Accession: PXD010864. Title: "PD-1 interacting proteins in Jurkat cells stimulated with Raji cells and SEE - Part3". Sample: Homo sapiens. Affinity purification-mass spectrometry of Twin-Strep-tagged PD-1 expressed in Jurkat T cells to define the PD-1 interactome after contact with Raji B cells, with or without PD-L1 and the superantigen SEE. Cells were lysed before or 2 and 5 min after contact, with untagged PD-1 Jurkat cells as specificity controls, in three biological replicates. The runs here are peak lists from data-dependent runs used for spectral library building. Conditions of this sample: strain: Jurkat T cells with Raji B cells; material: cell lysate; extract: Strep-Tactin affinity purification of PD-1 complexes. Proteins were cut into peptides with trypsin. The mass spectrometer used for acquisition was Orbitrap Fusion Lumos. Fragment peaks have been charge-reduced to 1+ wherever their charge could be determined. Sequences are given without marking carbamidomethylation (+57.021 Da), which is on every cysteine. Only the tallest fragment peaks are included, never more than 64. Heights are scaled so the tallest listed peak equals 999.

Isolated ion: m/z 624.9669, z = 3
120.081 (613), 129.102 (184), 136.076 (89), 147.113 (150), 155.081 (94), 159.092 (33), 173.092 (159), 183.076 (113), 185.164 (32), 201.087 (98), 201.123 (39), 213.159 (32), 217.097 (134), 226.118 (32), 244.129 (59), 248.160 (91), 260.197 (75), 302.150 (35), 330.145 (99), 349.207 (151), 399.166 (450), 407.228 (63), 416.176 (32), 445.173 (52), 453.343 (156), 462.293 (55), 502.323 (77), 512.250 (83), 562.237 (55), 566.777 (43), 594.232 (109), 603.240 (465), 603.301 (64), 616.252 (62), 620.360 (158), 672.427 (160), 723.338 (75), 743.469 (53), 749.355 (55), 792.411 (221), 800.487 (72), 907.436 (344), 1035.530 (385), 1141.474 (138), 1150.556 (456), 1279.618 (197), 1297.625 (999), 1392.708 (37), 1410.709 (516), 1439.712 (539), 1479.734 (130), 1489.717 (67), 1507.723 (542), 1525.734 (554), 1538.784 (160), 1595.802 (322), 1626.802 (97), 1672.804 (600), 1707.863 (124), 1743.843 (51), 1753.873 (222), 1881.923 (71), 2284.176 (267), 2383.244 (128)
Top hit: EAFS[Formyl]LFDKDGDGTITTK
Reliability: high, 90%
Modified residues: formylation on S4 | Formula: C82H125N19O31 | Calculated mass: 1871.8789 Da | Error: -0.0 ppm | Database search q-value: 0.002 | Organism: Homo sapiens | Neutral mass: 1871.879 Da | Order not fixed by the main ion series: G10-D11, G12-T13
Fragment annotation: y_1 = 147.113; y_2 = 248.160; y_3 = 349.207; y_4 = 462.293; y_6 = 620.360; y_8 = 792.411; y_9 = 907.436; y_10 = 1035.530; y_11 = 1150.556; y_12 = 1297.625; y_13 = 1410.709; y_14 = 1525.734; y_15 = 1672.804; y_16 = 1743.843; b_2 = 201.087; b_6 = 723.338; y_1-H2O = 129.102; y_11-H2O(2+) = 566.777; y_12-H2O = 1279.618; y_13-H2O = 1392.708; y_14-H2O = 1507.723; b_2-H2O = 183.076; b_3-H2O = 330.145; b_4-H2O = 445.173; a_2 = 173.092; int DK = 244.129; int DKDG = 416.176; immonium F = 120.081